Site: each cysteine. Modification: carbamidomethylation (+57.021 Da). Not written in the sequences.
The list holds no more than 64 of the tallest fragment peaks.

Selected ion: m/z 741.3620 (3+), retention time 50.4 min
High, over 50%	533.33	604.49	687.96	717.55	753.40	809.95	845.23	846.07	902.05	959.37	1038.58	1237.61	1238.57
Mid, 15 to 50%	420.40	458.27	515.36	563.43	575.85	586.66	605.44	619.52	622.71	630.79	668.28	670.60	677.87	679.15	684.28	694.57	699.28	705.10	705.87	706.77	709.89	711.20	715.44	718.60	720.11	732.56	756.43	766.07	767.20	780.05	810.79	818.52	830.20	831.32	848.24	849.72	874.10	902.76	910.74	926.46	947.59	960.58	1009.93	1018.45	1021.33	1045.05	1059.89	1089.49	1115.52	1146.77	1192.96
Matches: {"GMDVTDQAKIDEAMIALDGTK": 0.99}
PTMs: none | Precursor error: +1.6 ppm | Bonds covered: 9 of 20 | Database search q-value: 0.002 | Observed mass: 2221.064 Da | Residues whose order the peaks leave open: G1-V4, T5-D6, Q7-A8, K9-A13, D18-T20
Fragment ions: 420.40 y4, 533.33 y5, 604.49 y6, 717.55 y7, 910.74 y17++, 619.52 b6, 818.52 b8, 687.96 b13++, 753.40 b14++, 809.95 b15++, 902.05 b17++, 1038.58 b20++, 515.36 y5-H2O, 679.15 b13-H2O++ or y19+++, 605.44 y6 iso1

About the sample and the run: Digest: trypsin. Frag. method: CID. Fragments were measured at unit resolution, so match them within 0.5 m/z.